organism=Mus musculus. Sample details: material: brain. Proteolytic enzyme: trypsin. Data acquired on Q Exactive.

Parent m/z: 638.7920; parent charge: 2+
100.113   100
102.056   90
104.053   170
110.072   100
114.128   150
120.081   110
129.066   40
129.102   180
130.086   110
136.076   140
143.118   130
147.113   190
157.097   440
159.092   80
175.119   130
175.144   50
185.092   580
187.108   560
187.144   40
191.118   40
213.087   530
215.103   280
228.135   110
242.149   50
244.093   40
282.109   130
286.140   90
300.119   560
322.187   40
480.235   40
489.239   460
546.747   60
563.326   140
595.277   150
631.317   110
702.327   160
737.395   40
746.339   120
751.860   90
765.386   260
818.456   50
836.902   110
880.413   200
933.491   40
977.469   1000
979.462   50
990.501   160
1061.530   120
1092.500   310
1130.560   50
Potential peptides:
1. SPDPDSDQLFR, probability 99%
Modified residues: none | Chemical formula: C54H81N15O21 | Theoretical neutral mass: 1275.5731 Da | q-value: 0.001 | Protein: Ryanodine receptor 3 (Ryr3, A2AGL3) | Residues: 3281-3291 | Order not fixed by the main ion series: S6-D7, Q8-L9
Identified fragments:
- imm F, 120.081
- a2, 157.097
- y1, 175.119
- b2, 185.092
- internal PD, 213.087
- internal QL, 242.149
- internal DQ, 244.093
- b3-H2O, 282.109
- b3, 300.119
- y2, 322.187
- y8-H2O++, 480.235
- y8++, 489.239
- y9++, 546.747
- y4, 563.326
- y10++, 595.277
- y6, 765.386
- y7, 880.413
- y8, 977.469
- y9, 1092.500